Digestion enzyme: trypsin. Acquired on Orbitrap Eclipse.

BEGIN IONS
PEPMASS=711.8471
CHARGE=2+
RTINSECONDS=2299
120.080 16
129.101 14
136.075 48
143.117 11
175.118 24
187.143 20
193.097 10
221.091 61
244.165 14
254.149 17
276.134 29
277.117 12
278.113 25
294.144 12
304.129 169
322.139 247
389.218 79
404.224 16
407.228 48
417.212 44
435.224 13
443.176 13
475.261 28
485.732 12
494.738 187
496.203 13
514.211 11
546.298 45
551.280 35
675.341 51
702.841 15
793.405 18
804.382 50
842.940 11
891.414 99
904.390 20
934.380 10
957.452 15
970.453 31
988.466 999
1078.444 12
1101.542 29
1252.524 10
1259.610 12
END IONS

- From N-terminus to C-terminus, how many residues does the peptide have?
  14 amino acid residues.

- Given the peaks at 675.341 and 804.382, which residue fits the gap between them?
  Peak-to-peak difference 129.041; matches glutamate (E), residue mass 129.043.

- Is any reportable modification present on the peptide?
  Nope.

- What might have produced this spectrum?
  {"YGTLPSEEAASAAR": "99%"}

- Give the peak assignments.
  y10 988.466
b3 322.139
y10++ 494.738
b3-H2O 304.129
y9 891.414
b2 221.091
y7 675.341
y8 804.382
a4 407.228
Y immonium 136.075
y6 546.298
b4-H2O 417.212
y11++ 551.280
y10-H2O 970.453
y11 1101.542
y5 475.261
y1 175.118
y4 404.224
prec-H2O++ 702.841
b4 435.224
internal PSEE 443.176
y13 1259.610
a3 294.144
y10-H2O++ 485.732
internal PSEEA 514.211
a2 193.097

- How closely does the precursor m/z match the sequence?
  Calculation gives m/z 711.8466, hence an error of +0.7 ppm.

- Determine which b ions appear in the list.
  b2, b3 and b4.

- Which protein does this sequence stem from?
  WPP domain-containing protein (KIW84_051413, A0A9D4WM09, Pisum sativum), residues 65 to 78.